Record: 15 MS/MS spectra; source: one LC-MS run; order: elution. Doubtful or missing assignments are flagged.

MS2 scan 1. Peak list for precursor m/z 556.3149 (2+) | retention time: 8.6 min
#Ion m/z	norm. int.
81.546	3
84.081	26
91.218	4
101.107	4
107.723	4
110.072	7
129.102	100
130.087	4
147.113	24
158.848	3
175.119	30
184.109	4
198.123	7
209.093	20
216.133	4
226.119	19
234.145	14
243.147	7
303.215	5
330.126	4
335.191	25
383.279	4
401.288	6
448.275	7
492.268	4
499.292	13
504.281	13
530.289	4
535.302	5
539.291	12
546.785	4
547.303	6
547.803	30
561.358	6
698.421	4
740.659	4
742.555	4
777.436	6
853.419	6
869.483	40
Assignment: NKGNHIITSK
Confidence: 99%
Precursor mass error: +0.6 ppm
Peak labels:
m/z 147.11: y1+
m/z 234.15: y2+
m/z 335.19: y3+
m/z 448.28: y4+
m/z 561.36: y5+
m/z 698.42: y6+
m/z 869.48: y8+
m/z 499.29: y9++
m/z 243.15: b2+
m/z 777.44: b7+
m/z 129.10: y1-H2O+
m/z 130.09: y1-NH3+
m/z 216.13: y2-H2O+
m/z 226.12: b2-NH3+
m/z 547.30: parent-H2O++
m/z 547.80: parent-NH3++
m/z 84.08: imm(K-NH3)
m/z 101.11: imm(K)
m/z 110.07: imm(H)

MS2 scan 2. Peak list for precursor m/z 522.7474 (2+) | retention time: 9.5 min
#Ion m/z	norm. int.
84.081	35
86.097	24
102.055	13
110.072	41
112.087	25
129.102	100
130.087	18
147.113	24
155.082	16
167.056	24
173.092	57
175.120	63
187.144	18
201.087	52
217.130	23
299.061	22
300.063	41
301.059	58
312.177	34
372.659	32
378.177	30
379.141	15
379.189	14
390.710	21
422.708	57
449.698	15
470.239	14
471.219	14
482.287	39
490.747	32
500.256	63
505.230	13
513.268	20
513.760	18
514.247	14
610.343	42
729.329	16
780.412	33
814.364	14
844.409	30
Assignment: AESM(+15.99)QGLHR
Confidence: 95%
Precursor mass error: -1.5 ppm
Peak labels:
m/z 175.12: y1+
m/z 312.18: y2+
m/z 482.29: y4+
m/z 610.34: y5+
m/z 379.19: y6++
m/z 844.41: y7+
m/z 422.71: y7++
m/z 201.09: b2+
m/z 780.41: y7-CH4SO+
m/z 390.71: y7-CH4SO++
m/z 173.09: a2+
m/z 490.75: parent-CH4SO++
m/z 86.10: imm(L/I)
m/z 102.06: imm(E)
m/z 110.07: imm(H)
m/z 112.09: imm(R-NH3)

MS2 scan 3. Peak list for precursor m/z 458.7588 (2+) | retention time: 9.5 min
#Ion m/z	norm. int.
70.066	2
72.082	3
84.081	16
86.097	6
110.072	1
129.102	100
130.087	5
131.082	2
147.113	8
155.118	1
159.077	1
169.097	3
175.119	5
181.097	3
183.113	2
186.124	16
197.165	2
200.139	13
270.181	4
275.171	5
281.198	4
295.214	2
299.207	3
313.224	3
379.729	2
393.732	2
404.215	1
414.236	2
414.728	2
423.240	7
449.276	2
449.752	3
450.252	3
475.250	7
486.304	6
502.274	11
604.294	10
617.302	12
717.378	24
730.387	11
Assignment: AKLEAEGAK
Confidence: 99%
Precursor mass error: +0.5 ppm
Peak labels:
m/z 147.11: y1+
m/z 275.17: y3+
m/z 404.22: y4+
m/z 475.25: y5+
m/z 604.29: y6+
m/z 717.38: y7+
m/z 423.24: y8++
m/z 200.14: b2+
m/z 313.22: b3+
m/z 129.10: y1-H2O+
m/z 130.09: y1-NH3+
m/z 414.24: y8-H2O++
m/z 414.73: y8-NH3++
m/z 183.11: b2-NH3+
m/z 295.21: b3-H2O+
m/z 449.75: parent-H2O++
m/z 84.08: imm(K-NH3)
m/z 86.10: imm(L/I)
m/z 450.25: parent-H2O++ iso1

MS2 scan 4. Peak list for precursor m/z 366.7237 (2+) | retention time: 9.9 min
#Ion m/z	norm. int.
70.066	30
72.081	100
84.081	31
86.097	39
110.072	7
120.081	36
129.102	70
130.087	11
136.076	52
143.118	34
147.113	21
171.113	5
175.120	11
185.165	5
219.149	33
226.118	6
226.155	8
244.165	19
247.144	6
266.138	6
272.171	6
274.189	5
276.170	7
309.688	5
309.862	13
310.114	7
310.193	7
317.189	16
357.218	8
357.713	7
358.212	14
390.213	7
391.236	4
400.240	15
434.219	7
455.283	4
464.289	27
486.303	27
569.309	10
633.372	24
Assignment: KGGFVPK
Confidence: 50%
Peak labels:
m/z 147.11: y1+
m/z 244.17: y2+
m/z 390.21: b4+
m/z 129.10: y1-H2O+
m/z 130.09: y1-NH3+
m/z 226.16: y2-H2O+
m/z 226.12: b3-NH3+
m/z 569.31: b6-NH3+
m/z 357.71: parent-H2O++
m/z 358.21: parent-NH3++
m/z 70.07: imm(P)
m/z 72.08: imm(V)
m/z 84.08: imm(K-NH3)
m/z 120.08: imm(F)

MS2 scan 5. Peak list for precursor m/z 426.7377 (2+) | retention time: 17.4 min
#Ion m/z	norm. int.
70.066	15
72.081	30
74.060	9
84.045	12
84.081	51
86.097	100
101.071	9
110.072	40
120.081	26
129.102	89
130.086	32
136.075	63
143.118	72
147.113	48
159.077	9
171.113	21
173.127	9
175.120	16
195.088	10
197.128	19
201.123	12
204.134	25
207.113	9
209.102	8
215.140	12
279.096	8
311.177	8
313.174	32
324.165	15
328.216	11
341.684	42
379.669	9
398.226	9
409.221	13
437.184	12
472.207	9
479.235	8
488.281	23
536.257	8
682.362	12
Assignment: none found

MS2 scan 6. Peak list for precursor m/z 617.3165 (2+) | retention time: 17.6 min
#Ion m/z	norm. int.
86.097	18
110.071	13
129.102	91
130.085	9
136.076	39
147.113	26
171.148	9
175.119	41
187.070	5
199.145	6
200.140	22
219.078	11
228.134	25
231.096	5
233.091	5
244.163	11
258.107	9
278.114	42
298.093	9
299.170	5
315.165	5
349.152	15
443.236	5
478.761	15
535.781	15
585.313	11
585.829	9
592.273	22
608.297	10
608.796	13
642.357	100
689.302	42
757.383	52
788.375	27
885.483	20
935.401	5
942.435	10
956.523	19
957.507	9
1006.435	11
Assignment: YNAKDPVAAER
Confidence: 90%
Precursor mass error: +2.8 ppm
Peak labels:
m/z 175.12: y1+
m/z 642.36: y6+
m/z 757.38: y7+
m/z 885.48: y8+
m/z 443.24: y8++
m/z 956.52: y9+
m/z 478.76: y9++
m/z 535.78: y10++
m/z 278.11: b2+
m/z 349.15: b3+
m/z 592.27: b5+
m/z 608.80: parent-NH3++
m/z 200.14: internal AK
m/z 315.17: internal AKD
m/z 136.08: imm(Y)
Probably mixed in: GAVAM(+15.99)VGC(+57.02)NNPK, 2+, precursor 617.29. Ions: y1+ 147.11, b3+ 228.13, b4+ 299.17, y6+ 689.30, y7+ 788.38, y8+ 935.40

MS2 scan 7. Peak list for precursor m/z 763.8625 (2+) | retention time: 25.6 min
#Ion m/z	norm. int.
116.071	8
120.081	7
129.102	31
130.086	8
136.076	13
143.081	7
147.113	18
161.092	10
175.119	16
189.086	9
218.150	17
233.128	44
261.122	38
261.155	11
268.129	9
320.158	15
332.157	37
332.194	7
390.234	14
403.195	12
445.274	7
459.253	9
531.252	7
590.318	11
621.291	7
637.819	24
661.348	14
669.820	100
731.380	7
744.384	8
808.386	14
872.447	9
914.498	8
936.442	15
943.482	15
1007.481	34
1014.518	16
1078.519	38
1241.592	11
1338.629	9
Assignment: STPYAAQM(+15.99)AAETAAK
Confidence: 99%
Precursor mass error: +1.4 ppm
Peak labels:
m/z 147.11: y1+
m/z 218.15: y2+
m/z 390.23: y4+
m/z 590.32: y6+
m/z 661.35: y7+
m/z 808.39: y8+
m/z 936.44: y9+
m/z 1007.48: y10+
m/z 1078.52: y11+
m/z 1241.59: y12+
m/z 621.29: y12++
m/z 1338.63: y13+
m/z 669.82: y13++
m/z 189.09: b2+
m/z 129.10: y1-H2O+
m/z 130.09: y1-NH3+
m/z 744.38: y8-CH4SO+
m/z 872.45: y9-CH4SO+
m/z 943.48: y10-CH4SO+
m/z 1014.52: y11-CH4SO+
m/z 531.25: y11-NH3++
m/z 637.82: y13-CH4SO++
m/z 268.13: b3-H2O+
m/z 161.09: a2+
m/z 143.08: internal AA
m/z 233.13: internal PY-CO
m/z 261.12: internal PY
m/z 403.20: internal PYAA
m/z 136.08: imm(Y)

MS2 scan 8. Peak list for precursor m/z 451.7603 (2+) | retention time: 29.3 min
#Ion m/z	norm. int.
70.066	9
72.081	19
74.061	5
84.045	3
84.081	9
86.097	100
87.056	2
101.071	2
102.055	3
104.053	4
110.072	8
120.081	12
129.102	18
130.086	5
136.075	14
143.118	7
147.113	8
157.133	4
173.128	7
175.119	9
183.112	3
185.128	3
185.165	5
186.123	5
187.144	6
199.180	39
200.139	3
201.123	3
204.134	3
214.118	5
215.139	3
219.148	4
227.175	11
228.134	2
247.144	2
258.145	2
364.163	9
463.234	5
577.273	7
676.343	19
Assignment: IIVNVC(+57.02)GK
Confidence: 95%
Precursor mass error: +0.6 ppm
Peak labels:
m/z 147.11: y1+
m/z 204.13: y2+
m/z 364.16: y3+
m/z 463.23: y4+
m/z 577.27: y5+
m/z 676.34: y6+
m/z 227.18: b2+
m/z 129.10: y1-H2O+
m/z 130.09: y1-NH3+
m/z 186.12: y2-H2O+
m/z 199.18: a2+
m/z 214.12: internal VN
m/z 72.08: imm(V)
m/z 84.08: imm(K-NH3)
m/z 86.10: imm(L/I)
m/z 87.06: imm(N)

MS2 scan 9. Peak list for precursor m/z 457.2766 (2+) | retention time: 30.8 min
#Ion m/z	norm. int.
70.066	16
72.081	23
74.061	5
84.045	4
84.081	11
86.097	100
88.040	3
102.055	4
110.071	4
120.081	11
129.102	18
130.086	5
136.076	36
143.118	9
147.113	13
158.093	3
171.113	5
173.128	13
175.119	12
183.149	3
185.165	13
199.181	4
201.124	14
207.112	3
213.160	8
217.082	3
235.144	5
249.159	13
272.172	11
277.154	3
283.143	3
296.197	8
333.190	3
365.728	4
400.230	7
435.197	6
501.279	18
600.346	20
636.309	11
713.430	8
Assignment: none found

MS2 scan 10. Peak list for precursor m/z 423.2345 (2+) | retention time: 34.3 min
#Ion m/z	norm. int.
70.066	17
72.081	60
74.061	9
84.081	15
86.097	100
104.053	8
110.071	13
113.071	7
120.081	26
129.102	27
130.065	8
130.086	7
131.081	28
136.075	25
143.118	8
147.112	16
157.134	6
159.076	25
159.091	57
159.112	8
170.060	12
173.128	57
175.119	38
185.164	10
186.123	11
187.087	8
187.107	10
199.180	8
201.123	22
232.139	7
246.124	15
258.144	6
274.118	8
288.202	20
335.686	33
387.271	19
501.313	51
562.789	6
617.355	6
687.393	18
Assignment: ASWNVIR
Confidence: 90%
Precursor mass error: -1.3 ppm
Peak labels:
m/z 175.12: y1+
m/z 288.20: y2+
m/z 387.27: y3+
m/z 501.31: y4+
m/z 687.39: y5+
m/z 159.08: b2+
m/z 335.69: y5-NH3++
m/z 131.08: a2+
m/z 246.12: internal SW-CO
m/z 274.12: internal SW
m/z 72.08: imm(V)
m/z 86.10: imm(L/I)
m/z 159.09: imm(W)

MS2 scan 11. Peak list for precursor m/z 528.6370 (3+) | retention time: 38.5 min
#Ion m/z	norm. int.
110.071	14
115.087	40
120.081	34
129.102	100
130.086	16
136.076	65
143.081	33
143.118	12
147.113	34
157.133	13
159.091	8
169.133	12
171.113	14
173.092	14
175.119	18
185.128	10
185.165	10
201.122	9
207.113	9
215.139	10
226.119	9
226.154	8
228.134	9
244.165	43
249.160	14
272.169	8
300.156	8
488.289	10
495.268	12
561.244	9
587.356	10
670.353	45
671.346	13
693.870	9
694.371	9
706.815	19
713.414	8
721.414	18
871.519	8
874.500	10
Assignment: AAGGTNKINGLVMLPK
Confidence: 90%
Precursor mass error: +1.7 ppm
Peak labels:
m/z 147.11: y1+
m/z 244.17: y2+
m/z 488.29: y4+
m/z 587.36: y5+
m/z 721.41: y14++
m/z 143.08: b2+
m/z 129.10: y1-H2O+
m/z 130.09: y1-NH3+
m/z 226.15: y2-H2O+
m/z 115.09: a2+

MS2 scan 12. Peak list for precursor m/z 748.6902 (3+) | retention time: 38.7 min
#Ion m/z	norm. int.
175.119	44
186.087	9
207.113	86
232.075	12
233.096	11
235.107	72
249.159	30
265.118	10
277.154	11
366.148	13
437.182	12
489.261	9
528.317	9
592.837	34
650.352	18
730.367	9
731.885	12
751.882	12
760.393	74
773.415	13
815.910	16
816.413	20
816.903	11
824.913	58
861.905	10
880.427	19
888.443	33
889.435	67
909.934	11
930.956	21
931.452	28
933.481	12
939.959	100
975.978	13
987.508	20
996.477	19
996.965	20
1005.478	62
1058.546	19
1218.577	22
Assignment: AYMTEEGYDEVMGARPLRR
Confidence: 99%
Precursor mass error: +1.1 ppm
Peak labels:
m/z 175.12: y1+
m/z 528.32: y9++
m/z 592.84: y10++
m/z 650.35: y11++
m/z 731.89: y12++
m/z 760.39: y13++
m/z 824.91: y14++
m/z 889.44: y15++
m/z 939.96: y16++
m/z 1005.48: y17++
m/z 235.11: b2+
m/z 366.15: b3+
m/z 751.88: y13-NH3++
m/z 815.91: y14-H2O++
m/z 880.43: y15-H2O++
m/z 930.96: y16-H2O++
m/z 931.45: y16-NH3++
m/z 996.48: y17-H2O++
m/z 996.97: y17-NH3++
m/z 207.11: a2+
m/z 233.10: internal MT
m/z 816.41: y14-H2O++ iso1
Probably mixed in: YLC(+57.02)AVDNGIDQVK, 2+, precursor 747.87. Ions: b2+ 277.15, b3+ 437.18, y7+ 773.42, y8+ 888.44, y9+ 987.51, y10+ 1058.55, y11+ 1218.58

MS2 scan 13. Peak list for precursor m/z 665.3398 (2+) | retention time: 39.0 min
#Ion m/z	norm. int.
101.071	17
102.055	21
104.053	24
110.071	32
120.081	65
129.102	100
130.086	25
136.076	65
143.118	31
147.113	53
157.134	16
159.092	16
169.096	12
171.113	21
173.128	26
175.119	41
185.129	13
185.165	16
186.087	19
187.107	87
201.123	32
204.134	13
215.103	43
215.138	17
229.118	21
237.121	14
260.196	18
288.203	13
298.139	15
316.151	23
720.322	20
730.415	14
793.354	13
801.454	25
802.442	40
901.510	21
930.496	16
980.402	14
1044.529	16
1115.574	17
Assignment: no confident match

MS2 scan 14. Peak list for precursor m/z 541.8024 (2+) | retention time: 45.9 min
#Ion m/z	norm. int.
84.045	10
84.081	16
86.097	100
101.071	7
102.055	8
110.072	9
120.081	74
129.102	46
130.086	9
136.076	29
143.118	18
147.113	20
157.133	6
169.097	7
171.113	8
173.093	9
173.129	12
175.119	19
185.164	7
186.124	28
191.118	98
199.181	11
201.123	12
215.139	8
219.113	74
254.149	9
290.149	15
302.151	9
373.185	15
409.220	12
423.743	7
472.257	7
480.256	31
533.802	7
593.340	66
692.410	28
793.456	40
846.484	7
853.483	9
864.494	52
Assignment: unassigned

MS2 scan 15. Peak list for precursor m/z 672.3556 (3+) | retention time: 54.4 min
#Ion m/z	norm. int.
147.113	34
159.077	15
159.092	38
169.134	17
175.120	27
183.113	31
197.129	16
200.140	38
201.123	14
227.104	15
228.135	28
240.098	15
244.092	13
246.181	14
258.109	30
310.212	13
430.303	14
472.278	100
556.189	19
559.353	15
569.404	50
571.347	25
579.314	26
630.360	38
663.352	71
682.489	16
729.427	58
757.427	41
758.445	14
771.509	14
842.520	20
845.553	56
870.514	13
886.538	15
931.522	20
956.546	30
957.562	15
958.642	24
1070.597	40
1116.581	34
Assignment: not identified

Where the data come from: The protein sample was treated with trypsin for digestion.